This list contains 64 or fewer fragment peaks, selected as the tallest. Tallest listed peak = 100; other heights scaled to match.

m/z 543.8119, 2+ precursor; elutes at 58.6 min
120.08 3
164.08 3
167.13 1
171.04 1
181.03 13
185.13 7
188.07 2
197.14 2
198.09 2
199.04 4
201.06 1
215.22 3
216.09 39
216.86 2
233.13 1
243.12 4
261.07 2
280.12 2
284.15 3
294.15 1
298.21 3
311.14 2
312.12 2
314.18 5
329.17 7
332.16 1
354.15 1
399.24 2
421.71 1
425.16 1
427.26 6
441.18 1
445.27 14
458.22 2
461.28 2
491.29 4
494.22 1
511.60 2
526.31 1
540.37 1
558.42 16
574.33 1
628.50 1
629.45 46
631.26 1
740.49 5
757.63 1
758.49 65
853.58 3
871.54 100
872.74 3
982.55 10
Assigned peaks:
ion	m/z
y1	185.13
y2	298.21
y3	445.27
y4	558.42
y5	629.45
y6	758.49
y7	871.54
b2	216.09
b3	329.17
b4	458.22
y6-H2O	740.49
y7-H2O	853.58
y8-NH3	982.55
y8-H2O++	491.29
b2-H2O	198.09
b2-NH3	199.04
b3-NH3	312.12
a2	188.07
immonium F	120.08
Shortlist:
#1 SQLEAIFLR(+10) (prob. 99%)
Modifications: a heavy SILAC label on R9
Calculated monoisotopic mass: 1085.6109 Da
Intensity explained: 82%
Bond coverage: 7 of 8
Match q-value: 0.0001
Protein match: 5'-3' exonuclease PLD3 (PLD3, Q8IV08)
Position in protein: 458-466
Observed mass: 1085.609 Da
Stretches of unproven order: S1-Q2

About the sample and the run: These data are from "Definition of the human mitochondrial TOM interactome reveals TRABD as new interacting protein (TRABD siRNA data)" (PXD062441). Organism(s): Homo sapiens. Sample conditions: strain: HEK293 Flp-In T-REx; material: whole cell lysate; medium: SILAC DMEM high glucose with 10% dialyzed FBS; time: 72 h after siRNA transfection; silac mix: TRABD siRNA versus non-targeting siRNA. Protein cleavage by trypsin. Instrument used: Orbitrap Ascend. Fragmentation used: HCD. Fragment masses are of low resolution, good to about 0.5 m/z.